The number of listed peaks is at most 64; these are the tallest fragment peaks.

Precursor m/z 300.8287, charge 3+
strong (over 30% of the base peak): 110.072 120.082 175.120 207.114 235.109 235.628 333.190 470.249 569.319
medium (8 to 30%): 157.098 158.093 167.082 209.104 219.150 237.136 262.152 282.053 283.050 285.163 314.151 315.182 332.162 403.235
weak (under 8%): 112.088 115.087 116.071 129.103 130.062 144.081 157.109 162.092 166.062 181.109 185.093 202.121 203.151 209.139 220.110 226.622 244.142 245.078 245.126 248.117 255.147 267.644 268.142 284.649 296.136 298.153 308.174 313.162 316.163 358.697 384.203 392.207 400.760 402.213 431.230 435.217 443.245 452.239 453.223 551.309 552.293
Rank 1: PSFVHASR, probability 0.99
Modified residues: none | Chemical formula: C40H61N13O11 | Monoisotopic mass: 899.4613 Da | Precursor mass error: +3.2 ppm | Taxon: Homo sapiens | Neutral mass: 899.464 Da
Labelled peaks: 175.120 -> y1, 262.152 -> y2, 333.190 -> y3, 470.249 -> y4, 235.628 -> y4^2, 569.319 -> y5, 285.163 -> y5^2, 358.697 -> y6^2, 402.213 -> y7^2, 185.093 -> b2, 332.162 -> b3, 431.230 -> b4, 284.649 -> b5^2, 157.109 -> y1-H2O, 158.093 -> y1-NH3, 244.142 -> y2-H2O, 245.126 -> y2-NH3, 315.182 -> y3-H2O, 316.163 -> y3-NH3, 452.239 -> y4-H2O, 453.223 -> y4-NH3, 226.622 -> y4-H2O^2, 551.309 -> y5-H2O, 552.293 -> y5-NH3, 167.082 -> b2-H2O, 314.151 -> b3-H2O, 157.098 -> a2, 403.235 -> a4, 181.109 -> HA-CO internal, 207.114 -> SF-CO internal, 209.104 -> HA internal, 209.139 -> VH-CO internal, 235.109 -> SF internal, 237.136 -> VH internal, 296.136 -> HAS internal, 308.174 -> VHA internal, 384.203 -> FVH internal, 110.072 -> immonium H, 112.088 -> immonium R-NH3, 120.082 -> immonium F

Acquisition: Species of origin: Homo sapiens. Fragmentation by HCD.